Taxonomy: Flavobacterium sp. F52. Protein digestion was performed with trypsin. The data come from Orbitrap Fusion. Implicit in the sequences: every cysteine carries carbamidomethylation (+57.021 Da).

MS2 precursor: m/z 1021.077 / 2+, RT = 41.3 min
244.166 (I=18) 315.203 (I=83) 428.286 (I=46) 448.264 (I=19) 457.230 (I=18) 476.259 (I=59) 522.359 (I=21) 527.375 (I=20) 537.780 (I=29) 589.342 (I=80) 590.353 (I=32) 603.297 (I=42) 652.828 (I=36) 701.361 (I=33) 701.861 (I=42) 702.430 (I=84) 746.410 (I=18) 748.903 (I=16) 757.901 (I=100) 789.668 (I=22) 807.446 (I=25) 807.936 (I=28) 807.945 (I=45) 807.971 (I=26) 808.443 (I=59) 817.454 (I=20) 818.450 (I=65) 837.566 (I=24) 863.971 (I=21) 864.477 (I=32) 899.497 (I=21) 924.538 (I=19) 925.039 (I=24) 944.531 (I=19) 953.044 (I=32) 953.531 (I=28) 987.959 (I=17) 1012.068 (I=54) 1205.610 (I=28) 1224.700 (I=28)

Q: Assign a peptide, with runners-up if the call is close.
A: HGPIALIDEQMPVIVIAPK
Estimated confidence: very high, 99%
Close rivals: -

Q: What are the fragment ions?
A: y2 244.166 | y3 315.203 | y4 428.286 | a5 448.264 | b5 476.259 | b10²⁺ 537.780 | b6 589.342 | b11²⁺ 603.297 | b13²⁺ 701.361 | b13²⁺ M+1 701.861 | b7 702.430 | b14-H2O²⁺ 748.903 | b14²⁺ 757.901 | b15²⁺ 807.446 | b15²⁺ M+1 807.945 | b15²⁺ M+2 808.443 | b8 817.454 | b16²⁺ 863.971 | b16²⁺ M+1 864.477 | b17²⁺ 899.497 | p-H2O²⁺ 1012.068 | b11 1205.610 | y11 1224.700

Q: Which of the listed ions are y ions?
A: y2, y3, y4 and y11.